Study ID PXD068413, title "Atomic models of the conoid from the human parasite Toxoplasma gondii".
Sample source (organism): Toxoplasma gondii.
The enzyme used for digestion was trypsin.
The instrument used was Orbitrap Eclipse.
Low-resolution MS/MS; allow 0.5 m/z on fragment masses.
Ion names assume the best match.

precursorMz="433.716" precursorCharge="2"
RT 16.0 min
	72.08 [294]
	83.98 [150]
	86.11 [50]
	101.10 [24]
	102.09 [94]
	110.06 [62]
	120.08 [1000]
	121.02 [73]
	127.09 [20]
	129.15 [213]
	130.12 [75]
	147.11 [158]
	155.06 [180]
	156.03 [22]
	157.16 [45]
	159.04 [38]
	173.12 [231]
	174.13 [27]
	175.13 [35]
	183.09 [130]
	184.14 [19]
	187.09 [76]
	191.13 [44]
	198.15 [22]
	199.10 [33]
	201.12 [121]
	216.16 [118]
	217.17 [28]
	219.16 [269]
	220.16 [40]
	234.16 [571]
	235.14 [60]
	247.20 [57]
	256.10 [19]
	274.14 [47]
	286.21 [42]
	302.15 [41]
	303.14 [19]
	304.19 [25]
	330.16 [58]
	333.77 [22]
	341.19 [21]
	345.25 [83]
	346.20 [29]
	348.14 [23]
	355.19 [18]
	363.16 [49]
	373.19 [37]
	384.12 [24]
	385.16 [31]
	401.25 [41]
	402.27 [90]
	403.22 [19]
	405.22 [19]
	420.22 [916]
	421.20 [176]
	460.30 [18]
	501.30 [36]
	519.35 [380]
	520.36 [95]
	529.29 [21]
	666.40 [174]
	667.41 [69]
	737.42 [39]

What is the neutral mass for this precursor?
Result 865.417 Da; calc: (m/z − 1.00728) × 2.

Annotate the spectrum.
imm V at 72.08; a1 at 102.09; imm F at 120.08; y1-H2O at 129.15; y1 at 147.11; a2 at 173.12; b2-H2O at 183.09; b2 at 201.12; y2-H2O at 216.16; y2 at 234.16; b3-H2O at 330.16; y6++ at 333.77; y3-H2O at 345.25; b3 at 348.14; y3 at 363.16; y4-H2O at 402.27; y4 at 420.22; y4 iso1 at 421.20; y5-H2O at 501.30; y5 at 519.35; y5 iso1 at 520.36; y6 at 666.40; y6 iso1 at 667.41; y7 at 737.42

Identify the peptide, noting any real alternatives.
{"EAFVGESK": "99%"}

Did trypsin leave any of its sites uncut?
Zero.

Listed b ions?
b2 and b3.

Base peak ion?
That peak, m/z 120.08, is imm F: the immonium ion of phenylalanine.

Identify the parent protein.
Uncharacterized protein (TGME49_246720, A0A125YIW9), residues 448 to 455.